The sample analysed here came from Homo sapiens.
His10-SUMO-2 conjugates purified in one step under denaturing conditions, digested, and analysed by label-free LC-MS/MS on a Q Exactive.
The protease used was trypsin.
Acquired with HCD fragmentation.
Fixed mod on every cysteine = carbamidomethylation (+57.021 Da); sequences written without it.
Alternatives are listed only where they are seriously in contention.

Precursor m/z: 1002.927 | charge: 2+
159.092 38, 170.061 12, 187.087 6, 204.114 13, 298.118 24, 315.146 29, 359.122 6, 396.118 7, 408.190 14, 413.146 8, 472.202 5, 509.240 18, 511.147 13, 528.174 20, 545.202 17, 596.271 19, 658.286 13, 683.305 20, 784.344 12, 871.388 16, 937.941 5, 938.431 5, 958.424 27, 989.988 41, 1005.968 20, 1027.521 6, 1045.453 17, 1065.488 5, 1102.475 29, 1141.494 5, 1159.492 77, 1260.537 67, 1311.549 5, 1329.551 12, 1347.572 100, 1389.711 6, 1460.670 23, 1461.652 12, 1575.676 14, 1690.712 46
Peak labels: 408.190 -> y3 +CTK, 509.240 -> y4 +T, 596.271 -> y5 +S, 683.305 -> y6 +S, 784.344 -> y7 +T, 871.388 -> y8 +S, 958.424 -> y9 +S, 1045.453 -> y10 +S, 1102.475 -> y11 +G, 1159.492 -> y12 +G, 1260.537 -> y13 +T, 1347.572 -> y14 +S, 1460.670 -> y15 +L, 1575.676 -> y16 +D, 1690.712 -> y17 +D, 315.146 -> b2 +WQ, 545.202 -> b4 +DD, 658.286 -> b5 +L, 1141.494 -> y12-H2O, 1329.551 -> y14-H2O, 298.118 -> b2-NH3, 413.146 -> b3-NH3, 528.174 -> b4-NH3, 359.122 -> QDD internal, 472.202 -> QDDL internal, 159.092 -> immonium W
Matches:
1. WQDDLSTGGSSSTSSTCTK (0.99)
Modified residues: only the fixed ones
Chemical formula: C79H125N23O36S
Matched intensity: 81%
Protein: One cut domain family member 2 (ONECUT2, O95948)
Position in protein: 485-503
Measured neutral mass: 2003.839 Da